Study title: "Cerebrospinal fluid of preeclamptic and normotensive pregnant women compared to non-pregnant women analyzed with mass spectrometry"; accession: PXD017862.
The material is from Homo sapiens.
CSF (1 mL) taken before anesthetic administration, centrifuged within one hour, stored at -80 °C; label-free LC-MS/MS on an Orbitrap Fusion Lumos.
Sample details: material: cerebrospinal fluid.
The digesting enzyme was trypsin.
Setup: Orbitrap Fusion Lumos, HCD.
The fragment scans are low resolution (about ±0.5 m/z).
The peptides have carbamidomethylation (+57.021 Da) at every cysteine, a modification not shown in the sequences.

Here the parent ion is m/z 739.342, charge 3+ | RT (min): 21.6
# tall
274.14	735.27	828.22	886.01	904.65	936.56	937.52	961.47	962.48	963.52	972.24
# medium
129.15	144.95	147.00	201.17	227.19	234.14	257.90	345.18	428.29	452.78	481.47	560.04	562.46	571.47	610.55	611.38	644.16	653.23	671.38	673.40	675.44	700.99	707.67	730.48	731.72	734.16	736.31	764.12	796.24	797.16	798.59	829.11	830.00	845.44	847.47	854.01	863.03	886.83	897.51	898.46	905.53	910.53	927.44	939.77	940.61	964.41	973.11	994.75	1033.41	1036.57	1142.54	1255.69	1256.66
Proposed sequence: SGEATDGARPQ[Deamidated]ALPEPM[Oxidation]QESK, fair, 80%; SGEATDGARPQALPEPM[Oxidation]Q[Deamidated]ESK, speculative, 15%
Neutral mass: 2215.004 Da
Ion assignments, taking the likeliest candidate:
y1-H2O	129.15
b2	144.95
y1	147.00
y2	234.14
b3	274.14
b4	345.18
b5-H2O	428.29
y8(2+)	481.47
b8-H2O	671.38
y6	735.27
y15(2+)	828.22
b9	845.44
y16(2+)	886.01
b18(2+) or y17-H2O(2+)	927.44
y17(2+)	936.56
y8	961.47
y18(2+)	972.24
y19(2+)	1036.57
b12	1142.54
b13	1255.69
b13 isotope	1256.66